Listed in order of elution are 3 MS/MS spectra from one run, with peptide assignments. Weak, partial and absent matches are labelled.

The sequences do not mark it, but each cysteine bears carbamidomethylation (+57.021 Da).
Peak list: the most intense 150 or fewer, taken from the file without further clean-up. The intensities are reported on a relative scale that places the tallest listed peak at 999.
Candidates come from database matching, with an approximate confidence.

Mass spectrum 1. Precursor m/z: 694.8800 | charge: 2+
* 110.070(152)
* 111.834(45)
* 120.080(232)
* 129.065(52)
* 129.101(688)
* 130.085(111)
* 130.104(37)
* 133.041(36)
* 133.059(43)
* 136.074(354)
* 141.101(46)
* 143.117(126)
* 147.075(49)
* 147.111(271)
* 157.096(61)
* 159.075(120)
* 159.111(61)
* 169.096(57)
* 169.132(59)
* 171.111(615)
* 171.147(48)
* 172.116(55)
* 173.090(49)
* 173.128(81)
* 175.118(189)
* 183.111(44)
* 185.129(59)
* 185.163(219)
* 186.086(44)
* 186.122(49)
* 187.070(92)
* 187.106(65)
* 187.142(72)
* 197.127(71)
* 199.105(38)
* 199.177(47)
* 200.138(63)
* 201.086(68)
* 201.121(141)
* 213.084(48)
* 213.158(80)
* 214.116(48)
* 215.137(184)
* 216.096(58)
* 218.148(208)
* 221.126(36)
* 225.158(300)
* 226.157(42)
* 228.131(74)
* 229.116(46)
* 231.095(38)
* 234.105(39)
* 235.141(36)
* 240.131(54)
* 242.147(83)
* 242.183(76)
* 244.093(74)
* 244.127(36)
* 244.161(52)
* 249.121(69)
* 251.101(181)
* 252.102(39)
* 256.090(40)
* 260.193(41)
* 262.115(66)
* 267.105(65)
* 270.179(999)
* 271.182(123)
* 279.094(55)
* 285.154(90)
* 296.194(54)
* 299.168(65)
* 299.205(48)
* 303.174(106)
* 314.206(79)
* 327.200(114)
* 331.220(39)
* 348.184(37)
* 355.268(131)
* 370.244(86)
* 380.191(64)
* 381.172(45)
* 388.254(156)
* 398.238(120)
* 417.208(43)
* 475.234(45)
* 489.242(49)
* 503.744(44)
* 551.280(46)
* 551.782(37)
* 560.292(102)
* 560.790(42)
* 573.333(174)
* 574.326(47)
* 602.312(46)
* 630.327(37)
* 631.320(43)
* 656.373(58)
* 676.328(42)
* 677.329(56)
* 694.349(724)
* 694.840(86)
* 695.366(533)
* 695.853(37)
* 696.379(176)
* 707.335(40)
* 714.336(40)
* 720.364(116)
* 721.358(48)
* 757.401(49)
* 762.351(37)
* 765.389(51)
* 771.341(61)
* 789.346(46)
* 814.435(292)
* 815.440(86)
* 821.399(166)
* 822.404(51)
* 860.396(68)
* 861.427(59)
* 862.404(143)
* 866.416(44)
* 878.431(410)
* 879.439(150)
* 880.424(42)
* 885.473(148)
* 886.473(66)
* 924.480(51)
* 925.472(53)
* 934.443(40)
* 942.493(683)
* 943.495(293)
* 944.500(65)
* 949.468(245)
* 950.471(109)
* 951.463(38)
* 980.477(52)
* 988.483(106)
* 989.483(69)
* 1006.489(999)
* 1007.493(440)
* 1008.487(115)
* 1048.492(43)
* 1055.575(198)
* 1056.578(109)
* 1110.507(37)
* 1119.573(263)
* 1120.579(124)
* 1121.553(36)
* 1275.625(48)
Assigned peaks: 147.11 = y(1) +K; 218.15 = y(2) +A; 388.25 = y(4) +GI; 573.33 = y(6) +GQ; 720.36 = y(7) +M(+15.99); 878.43 = y(9) +GT; 949.47 = y(10) +A; 475.23 = y(10)(2+); 1006.49 = y(11) +G; 503.74 = y(11)(2+); 1119.57 = y(12) +I; 560.29 = y(12)(2+); 171.11 = b(2) +IG; 270.18 = b(3) +V; 129.10 = y(1)-H2O; 130.09 = y(1)-NH3; 200.14 = y(2)-H2O; 201.12 = y(2)-NH3; 314.21 = y(3)-NH3; 370.24 = y(4)-H2O; 814.44 = y(9)-CH4SO; 885.47 = y(10)-CH4SO; 942.49 = y(11)-CH4SO; 988.48 = y(11)-H2O; 1055.58 = y(12)-CH4SO; 551.28 = y(12)-H2O(2+); 143.12 = a(2); 242.18 = a(3); 186.09 = GAG internal; 242.15 = IGA internal; 299.17 = QGI internal; 327.20 = GVIG internal; 130.10 = y(1)-H2O iso1; 172.12 = b(2) iso1; 271.18 = b(3) iso1; 551.78 = y(12)-H2O(2+) iso1; 560.79 = y(12)(2+) iso1; 815.44 = y(9)-CH4SO iso1; 879.44 = y(9) iso1; 886.47 = y(10)-CH4SO iso1; 943.50 = y(11)-CH4SO iso1; 944.50 = y(11)-CH4SO iso2; 950.47 = y(10) iso1; 989.48 = y(11)-H2O iso1; 1007.49 = y(11) iso1; 1056.58 = y(12)-CH4SO iso1; 1120.58 = y(12) iso1
Possible peptides:
* IGVIGAGTM(+15.99)GQGIAK - 65%
* VGIIGAGTM(+15.99)GQGIAK - 30%
Different peptides fit this precursor.

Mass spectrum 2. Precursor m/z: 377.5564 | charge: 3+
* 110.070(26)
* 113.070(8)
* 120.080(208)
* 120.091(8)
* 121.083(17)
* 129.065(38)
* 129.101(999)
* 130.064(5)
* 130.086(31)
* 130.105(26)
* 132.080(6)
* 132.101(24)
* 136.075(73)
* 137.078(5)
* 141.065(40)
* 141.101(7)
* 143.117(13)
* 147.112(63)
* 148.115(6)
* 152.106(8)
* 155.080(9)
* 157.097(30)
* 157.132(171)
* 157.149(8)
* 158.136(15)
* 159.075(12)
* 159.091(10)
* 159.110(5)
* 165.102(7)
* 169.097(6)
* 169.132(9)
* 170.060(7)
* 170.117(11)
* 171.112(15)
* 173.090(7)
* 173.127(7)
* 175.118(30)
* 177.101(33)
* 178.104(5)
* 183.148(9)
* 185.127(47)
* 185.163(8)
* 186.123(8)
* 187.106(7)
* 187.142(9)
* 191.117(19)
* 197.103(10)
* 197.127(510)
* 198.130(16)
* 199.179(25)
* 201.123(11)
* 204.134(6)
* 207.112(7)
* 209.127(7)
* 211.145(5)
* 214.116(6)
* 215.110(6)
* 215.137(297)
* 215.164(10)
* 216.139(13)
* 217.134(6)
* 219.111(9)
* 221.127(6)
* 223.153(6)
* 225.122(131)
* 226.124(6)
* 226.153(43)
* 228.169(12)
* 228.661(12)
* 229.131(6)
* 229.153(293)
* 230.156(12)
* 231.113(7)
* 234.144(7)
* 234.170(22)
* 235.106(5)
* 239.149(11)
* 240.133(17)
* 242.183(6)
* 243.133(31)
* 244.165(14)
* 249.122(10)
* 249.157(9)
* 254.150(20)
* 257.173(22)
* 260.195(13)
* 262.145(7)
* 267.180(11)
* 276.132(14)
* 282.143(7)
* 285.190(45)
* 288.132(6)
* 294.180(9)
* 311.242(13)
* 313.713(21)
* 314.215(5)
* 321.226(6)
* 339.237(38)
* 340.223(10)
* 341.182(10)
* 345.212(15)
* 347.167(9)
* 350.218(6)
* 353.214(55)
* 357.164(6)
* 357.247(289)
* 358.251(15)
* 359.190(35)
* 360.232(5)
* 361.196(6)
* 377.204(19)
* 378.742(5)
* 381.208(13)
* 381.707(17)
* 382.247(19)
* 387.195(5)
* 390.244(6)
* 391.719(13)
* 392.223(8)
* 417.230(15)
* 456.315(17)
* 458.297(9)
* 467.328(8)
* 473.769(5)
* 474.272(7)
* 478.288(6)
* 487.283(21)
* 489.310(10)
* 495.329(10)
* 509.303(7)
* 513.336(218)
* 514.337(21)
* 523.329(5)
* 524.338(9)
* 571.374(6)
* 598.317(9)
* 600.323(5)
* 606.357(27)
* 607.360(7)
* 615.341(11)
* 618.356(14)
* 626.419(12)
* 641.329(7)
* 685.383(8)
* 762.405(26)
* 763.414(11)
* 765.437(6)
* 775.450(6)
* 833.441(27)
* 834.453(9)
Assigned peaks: 147.11 = y(1) +K; 359.19 = y(3) +PD; 487.28 = y(4) +K; 615.34 = y(5) +Q; 762.41 = y(6) +F; 381.71 = y(6)(2+); 833.44 = y(7) +A; 417.23 = y(7)(2+); 473.77 = y(8)(2+) +L; 185.13 = b(2) +AI; 129.10 = y(1)-H2O; 130.09 = y(1)-NH3; 341.18 = y(3)-H2O; 598.32 = y(5)-NH3; 157.13 = a(2); 120.08 = immonium F; 121.08 = immonium F iso1; 130.11 = y(1)-H2O iso1; 148.12 = y(1) iso1; 158.14 = a(2) iso1; 763.41 = y(6) iso1
Possible peptides:
* AILAFQKPDK - 95%
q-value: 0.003; Order not fixed by the main ion series: A1-I2, P8-D9

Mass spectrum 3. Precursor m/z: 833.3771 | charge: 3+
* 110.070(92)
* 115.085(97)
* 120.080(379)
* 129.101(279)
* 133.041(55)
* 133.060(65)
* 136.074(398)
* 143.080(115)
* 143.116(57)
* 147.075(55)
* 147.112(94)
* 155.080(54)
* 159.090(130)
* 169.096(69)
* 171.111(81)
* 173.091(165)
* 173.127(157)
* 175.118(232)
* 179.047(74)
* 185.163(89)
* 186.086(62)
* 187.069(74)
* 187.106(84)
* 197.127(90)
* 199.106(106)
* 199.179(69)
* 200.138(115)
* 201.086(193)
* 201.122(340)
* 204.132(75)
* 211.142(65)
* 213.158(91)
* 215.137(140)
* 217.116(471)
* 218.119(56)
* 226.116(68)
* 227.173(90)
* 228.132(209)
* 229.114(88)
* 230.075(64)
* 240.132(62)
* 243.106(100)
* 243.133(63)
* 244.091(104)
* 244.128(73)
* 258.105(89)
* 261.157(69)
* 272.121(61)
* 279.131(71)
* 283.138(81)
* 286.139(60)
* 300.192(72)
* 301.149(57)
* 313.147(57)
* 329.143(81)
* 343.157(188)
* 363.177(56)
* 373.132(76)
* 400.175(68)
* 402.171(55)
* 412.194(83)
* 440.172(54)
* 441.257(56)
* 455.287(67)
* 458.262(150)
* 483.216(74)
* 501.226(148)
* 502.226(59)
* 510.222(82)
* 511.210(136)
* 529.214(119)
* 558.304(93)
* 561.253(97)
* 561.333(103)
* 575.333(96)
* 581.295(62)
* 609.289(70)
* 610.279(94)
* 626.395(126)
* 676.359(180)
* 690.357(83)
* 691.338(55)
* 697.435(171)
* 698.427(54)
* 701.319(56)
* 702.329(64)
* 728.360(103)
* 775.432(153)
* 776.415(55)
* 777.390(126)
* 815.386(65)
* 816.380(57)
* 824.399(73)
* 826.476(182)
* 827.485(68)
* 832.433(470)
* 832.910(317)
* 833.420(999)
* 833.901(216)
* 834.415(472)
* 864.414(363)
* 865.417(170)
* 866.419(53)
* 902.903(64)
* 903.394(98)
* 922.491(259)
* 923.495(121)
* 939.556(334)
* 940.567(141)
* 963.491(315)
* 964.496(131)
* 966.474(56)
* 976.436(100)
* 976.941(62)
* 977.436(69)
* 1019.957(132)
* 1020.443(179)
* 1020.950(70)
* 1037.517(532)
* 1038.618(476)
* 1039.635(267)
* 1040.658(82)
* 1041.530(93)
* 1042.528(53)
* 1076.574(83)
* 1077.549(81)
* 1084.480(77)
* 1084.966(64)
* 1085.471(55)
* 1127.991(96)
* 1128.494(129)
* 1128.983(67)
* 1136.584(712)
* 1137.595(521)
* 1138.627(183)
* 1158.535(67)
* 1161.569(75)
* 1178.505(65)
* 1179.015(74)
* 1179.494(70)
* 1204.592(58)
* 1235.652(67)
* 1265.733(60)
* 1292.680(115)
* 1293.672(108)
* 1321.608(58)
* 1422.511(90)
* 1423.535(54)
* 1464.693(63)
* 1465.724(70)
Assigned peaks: 175.12 = y(1) +R; 363.18 = y(3) +GM; 575.33 = y(5) +VI; 690.36 = y(6) +D; 777.39 = y(7) +S; 864.41 = y(8) +S; 963.49 = y(9) +V; 1076.57 = y(10) +I; 902.90 = y(16)(2+); 976.44 = y(17)(2+) +F; 1019.96 = y(18)(2+) +S; 1084.48 = y(19)(2+) +E; 1127.99 = y(20)(2+) +S; 1178.51 = y(21)(2+) +T; 143.08 = b(2) +AA; 244.13 = b(3) +T; 558.30 = y(5)-NH3; 226.12 = b(3)-H2O; 313.15 = b(4)-H2O; 115.09 = a(2); 300.19 = IVS internal; 120.08 = immonium F; 136.07 = immonium Y; 865.42 = y(8) iso1; 866.42 = y(8) iso2; 964.50 = y(9) iso1; 976.94 = y(17)(2+) iso1; 977.44 = y(17)(2+) iso2; 1128.49 = y(20)(2+) iso1; 1179.02 = y(21)(2+) iso1
Possible peptides:
* AATSESFGYNEDQIVSSDVIGMR plus a sodium ion in place of a proton (+21.982 Da), site not determined - 90%

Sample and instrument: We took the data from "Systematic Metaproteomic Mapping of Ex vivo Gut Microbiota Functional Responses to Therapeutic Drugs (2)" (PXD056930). The study tests how 312 therapeutic compounds affect the metaproteomes of six ex vivo cultured human gut microbiota, looking at functional redundancy and antimicrobial resistance proteins. This deposit holds two label-free runs from the drug-screen plates. Recorded for this sample: organism: human gut metagenome; material: feces (ex vivo cultured gut microbiota). Enzyme: trypsin. Mass spectrometer Orbitrap Exploris 480, fragmentation HCD.